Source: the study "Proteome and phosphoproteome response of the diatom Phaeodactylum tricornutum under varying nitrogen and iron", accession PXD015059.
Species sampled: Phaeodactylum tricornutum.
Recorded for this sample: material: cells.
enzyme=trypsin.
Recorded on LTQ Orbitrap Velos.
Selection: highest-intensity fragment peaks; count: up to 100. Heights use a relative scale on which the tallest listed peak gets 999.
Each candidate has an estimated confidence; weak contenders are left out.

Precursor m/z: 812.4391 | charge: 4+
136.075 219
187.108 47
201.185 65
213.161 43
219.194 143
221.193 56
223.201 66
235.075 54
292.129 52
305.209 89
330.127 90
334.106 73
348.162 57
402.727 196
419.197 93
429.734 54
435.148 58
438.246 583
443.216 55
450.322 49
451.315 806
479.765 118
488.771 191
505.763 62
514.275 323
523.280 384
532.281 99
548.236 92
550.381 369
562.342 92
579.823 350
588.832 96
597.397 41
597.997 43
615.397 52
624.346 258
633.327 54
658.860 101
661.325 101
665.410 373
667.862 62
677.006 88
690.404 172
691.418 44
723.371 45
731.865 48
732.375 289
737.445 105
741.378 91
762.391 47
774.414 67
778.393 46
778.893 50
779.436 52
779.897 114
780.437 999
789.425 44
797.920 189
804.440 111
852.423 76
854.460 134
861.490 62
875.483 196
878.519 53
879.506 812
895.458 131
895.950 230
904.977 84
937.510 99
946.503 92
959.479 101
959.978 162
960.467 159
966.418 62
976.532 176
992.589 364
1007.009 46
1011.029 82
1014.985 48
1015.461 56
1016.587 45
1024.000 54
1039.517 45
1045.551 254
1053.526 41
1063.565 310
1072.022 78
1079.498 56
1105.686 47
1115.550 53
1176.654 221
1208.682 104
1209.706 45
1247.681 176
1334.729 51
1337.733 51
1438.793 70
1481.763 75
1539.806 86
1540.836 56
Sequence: [+304.2054]-SGLQNATSIASM[+15.9949]ILTTECIIVDDVK[+304.2054]
ID confidence: firm, 99%
Other possibilities: none in contention
Mods: an iTRAQ 8-plex tag on the N-terminus, oxidation on M12 and an iTRAQ 8-plex tag on K25; Calculated monoisotopic mass: 3245.7348 Da; Share of listed intensity explained: 46%; Bond coverage: 21 of 24; Protein: Chaperonin GroEL, chloroplastic (groEL, A0T0H6); Location: 504-528; Organism: Phaeodactylum tricornutum; Precursor neutral mass: 3245.727 Da; Order not shown by the fragments: S1-L3
Ion assignments: {"y(1) +K[+304.2054]": 451.32, "y(2) +V": 550.38, "y(3) +D": 665.41, "y(4) +D": 780.44, "y(5) +V": 879.51, "y(6) +I": 992.59, "y(7) +I": 1105.69, "y(8) +C": 1208.68, "y(9) +E": 1337.73, "y(10) +T": 1438.79, "y(11) +T": 1539.81, "b(3) +[+304.2054]-SGL": 562.34, "b(4) +Q": 690.40, "b(5) +N": 804.44, "b(6) +A": 875.48, "b(7) +T": 976.53, "b(8) +S": 1063.57, "b(9) +I": 1176.65, "b(10) +A": 1247.68, "b(11) +S": 1334.73, "b(12) +M[+15.9949]": 1481.76, "y(5)-H2O": 861.49, "b(8)-H2O": 1045.55, "int(IV)": 213.16, "int(SM[+15.9949])": 235.08, "int(VDD)": 330.13, "int(TEC)": 334.11, "int(IASM[+15.9949])": 419.20, "whole tag": 305.21}